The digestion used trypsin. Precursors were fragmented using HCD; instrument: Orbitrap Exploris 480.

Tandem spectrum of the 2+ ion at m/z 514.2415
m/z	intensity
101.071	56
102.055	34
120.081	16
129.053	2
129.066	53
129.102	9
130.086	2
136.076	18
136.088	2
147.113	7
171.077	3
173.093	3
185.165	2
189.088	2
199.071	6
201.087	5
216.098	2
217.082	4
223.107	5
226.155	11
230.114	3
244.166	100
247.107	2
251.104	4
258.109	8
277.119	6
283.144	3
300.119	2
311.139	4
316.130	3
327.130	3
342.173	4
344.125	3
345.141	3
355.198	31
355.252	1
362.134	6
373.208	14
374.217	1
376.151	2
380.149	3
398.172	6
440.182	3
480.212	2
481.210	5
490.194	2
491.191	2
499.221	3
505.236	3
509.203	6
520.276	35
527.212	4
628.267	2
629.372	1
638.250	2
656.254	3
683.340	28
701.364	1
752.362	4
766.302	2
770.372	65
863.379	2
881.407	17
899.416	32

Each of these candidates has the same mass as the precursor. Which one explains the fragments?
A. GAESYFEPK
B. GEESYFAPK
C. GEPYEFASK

Option: A; peptide: GAESYFEPK.

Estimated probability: 99%
Fragment matches: 147.113 -> y1 +K; 244.166 -> y2 +P; 373.208 -> y3 +E; 520.276 -> y4 +F; 683.340 -> y5 +Y; 342.173 -> y5^2; 770.372 -> y6 +S; 899.416 -> y7 +E; 129.066 -> b2 +GA; 258.109 -> b3 +E; 345.141 -> b4 +S; 129.102 -> y1-18; 130.086 -> y1-17; 226.155 -> y2-18; 355.198 -> y3-18; 752.362 -> y6-18; 881.407 -> y7-18; 327.130 -> b4-18; 490.194 -> b5-18; 766.302 -> b7-18; 101.071 -> a2; 230.114 -> a3; 505.236 -> p-18^2; 173.093 -> internal AE-28; 189.088 -> internal ES-28; 199.071 -> internal ES-18; 201.087 -> internal AE; 217.082 -> internal ES; 223.107 -> internal SY-28; 251.104 -> internal SY; 277.119 -> internal FE; 283.144 -> internal YF-28; 311.139 -> internal YF; 362.134 -> internal ESY-18; 380.149 -> internal ESY; 398.172 -> internal SYF; 440.182 -> internal YFE; 527.212 -> internal ESYF; 102.055 -> Imm-E; 120.081 -> Imm-F; 136.076 -> Imm-Y